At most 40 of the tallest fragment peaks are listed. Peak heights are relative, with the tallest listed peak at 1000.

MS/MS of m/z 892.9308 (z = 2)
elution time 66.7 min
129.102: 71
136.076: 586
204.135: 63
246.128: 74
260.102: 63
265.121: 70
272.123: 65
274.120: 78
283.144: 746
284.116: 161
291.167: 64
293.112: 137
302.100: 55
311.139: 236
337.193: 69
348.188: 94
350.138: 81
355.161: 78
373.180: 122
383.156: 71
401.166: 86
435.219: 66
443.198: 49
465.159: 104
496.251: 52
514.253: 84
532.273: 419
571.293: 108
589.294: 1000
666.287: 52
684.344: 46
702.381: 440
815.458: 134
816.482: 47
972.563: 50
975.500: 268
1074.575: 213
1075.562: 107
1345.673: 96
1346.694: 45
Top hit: FYEGDVVC[+57.0215]IIGPSGSGK - 99%
Modified residues: carbamidomethylation on C8 | Monoisotopic mass: 1783.8451 Da | Precursor mass error: +1.1 ppm | Bonds covered: 12 of 16 | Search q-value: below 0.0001 | Protein match: Amino acid ABC transporter, ATP-binding protein (SP_1242, A0A0H2UQ97) | Measured neutral mass: 1783.847 Da
Explained peaks: 129.102 is y1-H2O, 136.076 is immonium Y, 204.135 is y2, 265.121 is int. YE-CO, 272.123 is int. GDV, 283.144 is a2, 291.167 is y3, 293.112 is int. YE, 302.100 is int. EGD, 311.139 is b2, 348.188 is y4, 350.138 is int. YEG, 401.166 is int. EGDV, 435.219 is y5, 465.159 is int. YEGD, 514.253 is y6-H2O, 532.273 is y6, 571.293 is y7-H2O, 589.294 is y7, 702.381 is y8, 815.458 is y9, 975.500 is y10, 1074.575 is y11, 1345.673 is y14

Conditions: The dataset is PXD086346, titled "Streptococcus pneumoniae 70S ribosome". Sample species: Streptococcus pneumoniae TIGR4. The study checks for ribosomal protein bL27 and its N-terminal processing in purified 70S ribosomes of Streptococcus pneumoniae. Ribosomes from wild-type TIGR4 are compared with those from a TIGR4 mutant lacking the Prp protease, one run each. Sample conditions: strain: TIGR4; material: purified 70S ribosome; genotype: wild type; extract: in-gel trypsin digest, three gel slices. The protein sample was treated with trypsin for digestion. Data were collected on Q Exactive HF.